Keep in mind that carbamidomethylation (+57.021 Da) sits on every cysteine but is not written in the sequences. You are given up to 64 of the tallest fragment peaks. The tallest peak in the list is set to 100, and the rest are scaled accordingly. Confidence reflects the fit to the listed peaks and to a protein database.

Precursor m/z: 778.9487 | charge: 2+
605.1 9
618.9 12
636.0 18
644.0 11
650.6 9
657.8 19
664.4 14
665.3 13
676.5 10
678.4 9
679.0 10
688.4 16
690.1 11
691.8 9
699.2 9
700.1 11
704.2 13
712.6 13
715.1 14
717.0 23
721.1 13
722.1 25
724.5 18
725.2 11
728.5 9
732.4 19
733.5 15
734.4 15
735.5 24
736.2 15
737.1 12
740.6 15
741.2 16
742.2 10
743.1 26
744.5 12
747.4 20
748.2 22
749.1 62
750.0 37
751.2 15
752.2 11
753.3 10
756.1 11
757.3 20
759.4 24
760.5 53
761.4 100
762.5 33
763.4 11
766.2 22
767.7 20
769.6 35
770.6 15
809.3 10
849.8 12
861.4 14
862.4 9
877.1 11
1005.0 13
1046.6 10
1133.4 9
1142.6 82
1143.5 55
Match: TGKKPLAHYSSLVR
Estimated confidence: 90%
Other possibilities: -
Modifications: none; Elemental formula: C70H117N21O19; Calculated mass: 1555.8835 Da; Error: -0.4 ppm; Intensity explained: 18%; Backbone bonds with an ion: 3 of 13; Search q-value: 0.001; Order not fixed by the main ion series: T1-K4, P5-A7, Y9-R14
What each peak is:
605.1 9 none
618.9 12 none
636.0 18 none
644.0 11 none
650.6 9 none
657.8 19 none
664.4 14 none
665.3 13 none
676.5 10 none
678.4 9 b7-H2O
679.0 10 none
688.4 16 none
690.1 11 none
691.8 9 none
699.2 9 none
700.1 11 none
704.2 13 none
712.6 13 none
715.1 14 none
717.0 23 none
721.1 13 none
722.1 25 none
724.5 18 y6
725.2 11 none
728.5 9 none
732.4 19 none
733.5 15 none
734.4 15 none
735.5 24 none
736.2 15 none
737.1 12 none
740.6 15 none
741.2 16 none
742.2 10 none
743.1 26 none
744.5 12 none
747.4 20 none
748.2 22 none
749.1 62 none
750.0 37 none
751.2 15 none
752.2 11 none
753.3 10 none
756.1 11 none
757.3 20 none
759.4 24 none
760.5 53 none
761.4 100 none
762.5 33 none
763.4 11 none
766.2 22 none
767.7 20 none
769.6 35 p-H2O++
770.6 15 none
809.3 10 none
849.8 12 none
861.4 14 y7
862.4 9 y7 M+1
877.1 11 none
1005.0 13 none
1046.6 10 none
1133.4 9 none
1142.6 82 y10
1143.5 55 y10 M+1

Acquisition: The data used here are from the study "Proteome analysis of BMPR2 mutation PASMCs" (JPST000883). In terms of species, the sample is from Mus musculus. Sample conditions: material: pulmonary artery smooth muscle cells; genotype: BMPR2 mutant, PERK conditional knockout; treatment: hypoxia. Digested with trypsin. Instrument = Orbitrap Fusion ETD. Fragment masses are of low resolution, good to about 0.5 m/z.